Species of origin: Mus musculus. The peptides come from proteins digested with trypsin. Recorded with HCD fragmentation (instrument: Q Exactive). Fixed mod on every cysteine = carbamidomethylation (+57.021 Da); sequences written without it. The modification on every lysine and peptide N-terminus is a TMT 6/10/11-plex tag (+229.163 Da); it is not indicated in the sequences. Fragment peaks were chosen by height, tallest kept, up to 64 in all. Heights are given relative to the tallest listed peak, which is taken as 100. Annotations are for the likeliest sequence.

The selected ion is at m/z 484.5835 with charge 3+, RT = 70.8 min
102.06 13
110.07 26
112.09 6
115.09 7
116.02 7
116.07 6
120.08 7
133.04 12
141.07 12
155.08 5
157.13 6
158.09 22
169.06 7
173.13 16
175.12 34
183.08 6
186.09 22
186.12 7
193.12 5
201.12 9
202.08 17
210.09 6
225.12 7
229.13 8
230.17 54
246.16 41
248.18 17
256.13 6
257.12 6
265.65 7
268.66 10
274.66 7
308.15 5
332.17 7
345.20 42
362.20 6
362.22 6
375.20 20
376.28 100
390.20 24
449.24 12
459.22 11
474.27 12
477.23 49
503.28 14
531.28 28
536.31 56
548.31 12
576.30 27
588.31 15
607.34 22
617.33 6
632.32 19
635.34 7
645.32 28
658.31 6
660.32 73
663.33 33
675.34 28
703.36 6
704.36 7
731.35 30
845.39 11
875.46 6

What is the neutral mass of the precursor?
The value is 1450.729 Da, the product of (m/z − 1.00728) and 3.

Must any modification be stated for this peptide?
None to report.

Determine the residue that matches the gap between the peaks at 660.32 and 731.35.
Taking the difference yields 71.03, in agreement with alanine (A), residue mass 71.04.

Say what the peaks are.
376.28 y1 +K; 536.31 y2 +C; 268.66 y2²⁺; 607.34 y3 +A; 345.20 b1 +D; 531.28 b2 +W; 660.32 b3 +E; 731.35 b4 +A; 845.39 b5 +N; 704.36 y4-NH3; 503.28 a2; 632.32 a3; 703.36 a4; 257.12 int. ANA; 102.06 imm. E; 133.04 imm. C(cam); 230.17 intact tag

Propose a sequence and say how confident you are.
DWEANACK
Match confidence: 99%
Looks chimeric with: CSVSLSNVEAR (3+, m/z 484.25): 175.12 y1; 246.16 y2; 375.20 y3; 474.27 y4; 477.23 b2; 576.30 b3; 588.31 y5; 663.33 b4; 675.34 y6; 875.46 y8